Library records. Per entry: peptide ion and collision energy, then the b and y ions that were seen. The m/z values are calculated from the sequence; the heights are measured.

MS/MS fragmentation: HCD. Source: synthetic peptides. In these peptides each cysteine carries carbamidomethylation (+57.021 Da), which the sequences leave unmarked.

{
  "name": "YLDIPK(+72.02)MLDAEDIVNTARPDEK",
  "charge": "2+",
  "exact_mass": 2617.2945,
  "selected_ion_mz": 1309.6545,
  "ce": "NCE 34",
  "peaks": [[277.1547, 286, "b2"], [392.1816, 999, "b3"], [488.2351, 104, "y4"], [816.4210, 103, "y7"], [930.4639, 119, "y8"], [1029.5323, 191, "y9"], [1057.5254, 284, "y18^2+"], [1142.6165, 271, "y10"], [1386.6859, 163, "y12"], [1457.7230, 313, "y13"], [1572.7500, 267, "y14"], [1685.8341, 213, "y15"], [1816.8745, 129, "y16"]]
}

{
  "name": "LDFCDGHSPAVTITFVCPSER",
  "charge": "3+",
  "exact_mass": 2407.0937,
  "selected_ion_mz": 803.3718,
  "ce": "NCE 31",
  "peaks": [[175.1190, 270, "y1"], [229.1183, 115, "b2"], [244.6268, 5, "y4^2+"], [304.1616, 26, "y2"], [324.6421, 56, "y5^2+"], [374.1763, 65, "y6^2+"], [376.1867, 66, "b3"], [391.1936, 47, "y3"], [447.7105, 15, "y7^2+"], [466.6820, 37, "b8^2+"], [488.2463, 396, "y4"], [498.2344, 18, "y8^2+"], [515.2084, 8, "b9^2+"], [536.2173, 30, "b4"], [550.7269, 120, "b10^2+"], [600.2611, 119, "b11^2+"], [605.3002, 10, "y10^2+"], [648.2770, 789, "y5"], [650.7850, 209, "b12^2+"], [651.2443, 13, "b5"], [654.8345, 5, "y11^2+"], [690.3530, 5, "y12^2+"], [707.3270, 15, "b13^2+"], [747.3454, 706, "y6"], [757.8508, 91, "b14^2+"], [845.3246, 58, "b7"], [879.4356, 8, "y16^2+"], [894.4138, 589, "y7"], [932.3567, 169, "b8"], [960.9346, 6, "b17^2+"], [995.4615, 999, "y8"], [1009.4609, 6, "b18^2+"], [1029.4094, 3, "b9"], [1090.4987, 6, "y19^2+"], [1100.4465, 201, "b10"], [1108.5455, 124, "y9"], [1148.0121, 4, "y20^2+"], [1199.5150, 187, "b11"], [1209.5933, 61, "y10"], [1300.5626, 53, "b12"], [1308.6616, 12, "y11"], [1413.6467, 19, "b13"], [1476.7516, 2, "y13"], [1514.6945, 8, "b14"], [1920.8619, 5, "b17"]]
}

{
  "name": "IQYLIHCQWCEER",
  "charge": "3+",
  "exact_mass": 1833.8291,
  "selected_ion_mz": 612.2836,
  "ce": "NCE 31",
  "peaks": [[175.1190, 999, "y1"], [242.1499, 640, "b2"], [297.1210, 20, "y4^2+"], [304.1616, 505, "y2"], [390.1607, 3, "y5^2+"], [405.2133, 118, "b3"], [454.1900, 7, "y6^2+"], [534.2053, 52, "y7^2+"], [593.2348, 115, "y4"], [602.7347, 599, "y8^2+"], [659.2768, 219, "y9^2+"], [715.8188, 81, "y10^2+"], [779.3141, 72, "y5"], [797.3505, 377, "y11^2+"], [861.3798, 101, "y12^2+"], [907.3727, 60, "y6"], [1067.4033, 204, "y7"], [1204.4623, 223, "y8"], [1242.6088, 6, "b9"], [1317.5463, 35, "y9"]]
}

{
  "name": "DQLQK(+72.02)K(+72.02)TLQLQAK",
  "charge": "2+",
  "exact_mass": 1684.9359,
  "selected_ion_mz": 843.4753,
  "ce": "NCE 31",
  "peaks": [[147.1128, 122, "y1"], [218.1499, 223, "y2"], [244.0928, 999, "b2"], [346.2085, 200, "y3"], [401.2451, 91, "y7^2+"], [443.2375, 100, "b6^2+"], [459.2926, 206, "y4"], [485.2354, 175, "b4"], [550.3033, 41, "b8^2+"], [587.3511, 119, "y5"], [601.3611, 57, "y9^2+"], [665.3904, 34, "y10^2+"], [685.3515, 136, "b5"], [700.4352, 151, "y6"], [721.9325, 17, "y11^2+"], [770.4225, 11, "b12^2+"], [801.4828, 314, "y7"], [885.4677, 40, "b6"], [986.5153, 16, "b7"], [1001.5990, 252, "y8"], [1201.7151, 279, "y9"], [1227.6580, 3, "b9"], [1329.7737, 93, "y10"], [1340.7421, 4, "b10"], [1442.8577, 44, "y11"], [1468.8005, 9, "b11"], [1539.8376, 6, "b12"]]
}